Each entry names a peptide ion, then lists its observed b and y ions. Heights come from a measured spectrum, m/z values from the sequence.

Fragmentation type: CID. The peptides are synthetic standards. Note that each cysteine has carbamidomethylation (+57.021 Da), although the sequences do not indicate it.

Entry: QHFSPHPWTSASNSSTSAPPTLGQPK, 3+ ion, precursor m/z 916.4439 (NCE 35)
271.668|1[y5++] 299.143|1[b5++] 322.192|1[y6++] 370.719|2[y7++] 372.224|2[y3+] 413.193|3[b3+] 416.198|2[b7++] 419.245|12[y8++] 429.246|5[y4+] 498.280|2[y10++]
509.238|1[b8++] 542.330|5[y5+] 597.278|7[b5+] 603.278|2[b10++] 643.377|14[y6+] 682.313|9[b12++] 734.337|5[b6+] 736.373|6[y15++] 739.334|8[b13++] 740.430|12[y7+]
771.892|6[y16++] 782.850|6[b14++] 815.408|8[y17++] 826.366|5[b15++] 831.390|8[b7+] 837.483|100[y8+] 876.890|7[b16++] 955.924|54[b18++] 958.971|1[y19++] 995.552|18[y10+]
1004.451|4[b19++] 1007.497|25[y20++] 1017.469|3[b8+] 1052.977|1[b20++] 1096.600|17[y11+] 1103.501|1[b21++] 1118.517|1[b9+] 1124.553|5[y22++] 1160.043|4[b22++] 1183.632|6[y12+]
1188.554|7[b23++] 1205.549|2[b10+] 1241.604|8[y24++] 1252.583|3[b24++] 1270.664|6[y13+] 1276.586|3[b11+] 1363.618|1[b12+] 1384.707|6[y14+] 1471.739|2[y15+] 1477.661|2[b13+]
1730.856|1[y18+] 1910.842|1[b18+]

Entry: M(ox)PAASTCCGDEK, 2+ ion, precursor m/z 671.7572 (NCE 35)
245.095|22[b2+] 276.155|18[y2+] 316.133|18[b3+] 387.170|25[b4+] 391.182|2[y3+] 435.160|1[y7++] 448.204|10[y4+] 474.202|7[b5+] 478.676|3[y8++] 514.195|1[y9++]
549.713|7[y10++] 575.249|4[b6+] 598.240|13[y11++] 608.234|44[y5+] 735.280|3[b7+] 768.265|27[y6+] 869.313|40[y7+] 895.311|2[b8+] 952.332|2[b9+] 956.345|100[y8+]
1027.382|85[y9+] 1067.359|27[b10+] 1098.419|39[y10+] 1195.472|7[y11+] 1196.402|11[b11+]

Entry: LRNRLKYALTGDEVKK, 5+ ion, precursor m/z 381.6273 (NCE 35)
138.108|1[y2++] 147.113|11[y1+] 180.784|1[b4+++] 187.642|37[y3++] 192.621|1[b3++] 218.478|1[b5+++] 252.163|7[y4++] 259.476|5[y7+++] 261.177|2[b6+++] 270.672|3[b4++]
275.208|12[y2+] 297.171|4[y8+++] 309.676|21[y5++] 315.531|9[b7+++] 327.214|4[b5++] 338.187|23[y6++] 339.210|19[b8+++] 374.276|16[y3+] 375.205|11[y10+++] 376.905|1[b9+++]
388.711|31[y7++] 391.261|21[b6++] 410.587|4[b10+++] 417.903|1[y11+++] 429.595|6[b11+++] 445.253|45[y8++] 455.598|7[y12+++] 467.937|100[b12+++] 472.793|21[b7++] 480.772|10[y9++]
503.319|6[y4+] 507.631|6[y13+++] 508.312|17[b8++] 510.951|45[b13+++] 540.336|1[b4+] 543.974|3[b14+++] 545.646|1[y14+++] 562.303|2[y10++] 564.854|10[b9++] 597.679|3[y15+++]
615.378|4[b10++] 618.346|4[y5+] 643.888|5[b11++] 653.421|1[b5+] 675.367|7[y6+] 701.402|16[b12++] 765.923|3[b13++] 776.415|3[y7+] 815.457|1[b14++]

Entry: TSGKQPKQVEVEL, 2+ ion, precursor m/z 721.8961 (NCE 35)
246.108|1[b3+] 261.145|2[y2+] 300.161|1[b6++] 360.213|4[y3+] 364.208|1[b7++] 374.203|8[b4+] 422.742|1[y7++] 428.238|1[b8++] 471.269|1[y8++] 477.772|4[b9++]
489.255|5[y4+] 502.262|40[b5+] 535.298|1[y9++] 542.293|15[b10++] 588.324|4[y5+] 591.828|65[b11++] 599.315|5[b6+] 599.346|5[y10++] 627.856|13[y11++] 656.349|100[b12++]
671.372|2[y12++] 727.410|3[b7+] 844.477|2[y7+] 855.468|7[b8+] 941.530|43[y8+] 954.537|20[b9+] 1069.589|7[y9+] 1083.579|24[b10+] 1182.648|25[b11+] 1197.684|1[y10+]
1254.705|1[y11+] 1311.690|1[b12+] 1341.737|1[y12+]

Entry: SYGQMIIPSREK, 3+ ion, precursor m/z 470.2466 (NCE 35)
147.113|1[y1+] 251.103|100[b2+] 260.148|1[y4++] 276.155|1[y2+] 308.674|44[y5++] 365.216|17[y6++] 421.758|15[y7++] 432.257|4[y3+] 436.183|8[b4+] 487.279|38[y8++]
519.289|4[y4+] 551.308|18[y9++] 567.223|7[b5+] 567.292|7[b10++] 616.341|60[y5+] 631.814|3[b11++] 661.350|45[y11++] 680.307|26[b6+] 729.425|8[y6+] 793.391|5[b7+]
842.509|2[y7+] 890.444|1[b8+] 973.550|1[y8+] 1101.609|1[y9+]

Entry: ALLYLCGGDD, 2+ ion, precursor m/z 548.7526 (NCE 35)
185.128|5[b2+] 249.072|6[y2+] 298.213|20[b3+] 306.093|3[y3+] 363.115|28[y4+] 461.276|78[b4+] 523.145|100[y5+] 574.360|91[b5+] 636.229|94[y6+] 734.391|41[b6+]
791.412|3[b7+] 799.293|23[y7+] 848.433|4[b8+] 912.377|5[y8+] 963.460|9[b9+]

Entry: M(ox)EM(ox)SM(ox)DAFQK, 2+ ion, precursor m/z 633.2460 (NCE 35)
275.171|26[y2+] 277.085|29[b2+] 378.173|2[y6++] 421.689|1[y7++] 422.240|72[y3+] 424.121|31[b3+] 493.277|68[y4+] 495.207|24[y8++] 511.153|8[b4+] 559.728|10[y9++]
608.304|48[y5+] 658.188|12[b5+] 755.339|29[y6+] 773.215|38[b6+] 842.371|100[y7+] 844.252|40[b7+] 989.407|86[y8+] 991.321|39[b8+] 1118.449|8[y9+] 1119.379|47[b9+]

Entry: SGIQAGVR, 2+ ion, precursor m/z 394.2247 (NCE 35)
145.061|2[b2+] 175.119|56[y1+] 258.145|40[b3+] 265.656|13[y5++] 274.187|6[y2+] 322.198|51[y6++] 331.209|54[y3+] 350.709|6[y7++] 386.203|100[b4+] 402.246|56[y4+]
457.241|26[b5+] 514.262|9[b6+] 530.305|86[y5+] 613.330|6[b7+] 643.389|5[y6+] 700.410|1[y7+]

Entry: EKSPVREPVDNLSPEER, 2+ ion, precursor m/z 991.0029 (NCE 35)
304.162|5[y2+] 345.177|1[b3+] 433.204|1[y3+] 442.230|1[b4+] 462.251|1[b8++] 480.225|1[y8++] 530.257|5[y4+] 541.298|1[b5+] 569.299|1[b10++] 578.286|1[y10++]
617.289|3[y5+] 626.320|1[b11++] 682.862|1[b12++] 697.399|3[b6+] 720.857|1[y12++] 730.373|3[y6+] 770.392|1[y13++] 818.918|7[y14++] 826.442|10[b7+] 839.426|1[b15++]
844.416|100[y7+] 862.434|11[y15++] 903.947|1[b16++] 923.495|1[b8+] 926.482|51[y16++] 959.443|3[y8+] 1022.563|2[b9+] 1058.511|1[y9+] 1137.590|74[b10+] 1155.564|15[y10+]
1251.633|2[b11+] 1284.607|5[y11+] 1364.717|2[b12+] 1440.708|1[y12+] 1451.749|3[b13+] 1539.776|1[y13+] 1548.802|1[b14+] 1636.829|1[y14+] 1677.844|9[b15+] 1723.861|1[y15+]
1806.887|6[b16+]

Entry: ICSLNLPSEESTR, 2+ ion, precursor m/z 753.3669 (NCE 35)
274.122|5[b2+] 276.167|1[y2+] 361.154|4[b3+] 363.199|3[y3+] 403.188|1[y7++] 459.730|1[y8++] 474.238|2[b4+] 492.241|4[y4+] 516.751|1[y9++] 588.281|10[b5+]
616.810|1[y11++] 621.284|2[y5+] 696.825|3[y12++] 701.365|32[b6+] 708.316|4[y6+] 798.418|1[b7+] 805.369|100[y7+] 885.450|1[b8+] 918.453|24[y8+] 1014.492|2[b9+]
1032.496|25[y9+] 1143.535|2[b10+] 1145.580|6[y10+] 1230.567|1[b11+] 1232.612|25[y11+] 1331.615|1[b12+] 1392.642|1[y12+]